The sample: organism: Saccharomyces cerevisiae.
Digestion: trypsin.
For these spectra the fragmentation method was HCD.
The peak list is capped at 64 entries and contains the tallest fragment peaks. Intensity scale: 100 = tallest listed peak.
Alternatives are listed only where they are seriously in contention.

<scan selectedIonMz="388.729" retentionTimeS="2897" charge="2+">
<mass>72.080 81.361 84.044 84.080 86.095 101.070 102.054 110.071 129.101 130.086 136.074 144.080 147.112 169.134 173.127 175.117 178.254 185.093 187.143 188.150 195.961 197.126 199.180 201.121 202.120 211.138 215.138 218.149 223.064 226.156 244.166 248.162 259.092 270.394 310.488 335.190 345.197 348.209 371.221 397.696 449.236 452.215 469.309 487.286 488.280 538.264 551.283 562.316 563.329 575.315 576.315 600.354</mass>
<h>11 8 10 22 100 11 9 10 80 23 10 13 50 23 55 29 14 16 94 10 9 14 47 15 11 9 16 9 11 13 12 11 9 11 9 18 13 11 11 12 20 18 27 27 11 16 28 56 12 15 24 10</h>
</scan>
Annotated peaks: 86.095: immonium L/I, 187.143: a(2), 129.101: y(1)-H2O, 562.316: y(5), 147.112: y(1), 130.086: y(1)-NH3, 84.080: immonium K-NH3, 449.236: y(4), 335.190: y(3), 215.138: b(2), 197.126: b(2)-H2O, 248.162: y(2)
Top hit: TLINSTK
Estimated confidence: 0.95
Competing matches: none
Modifications: none
Chemical formula: C33H61N9O12
Theoretical neutral mass: 775.4440 Da
Share of listed intensity explained: 44%
Bonds covered: 5 of 6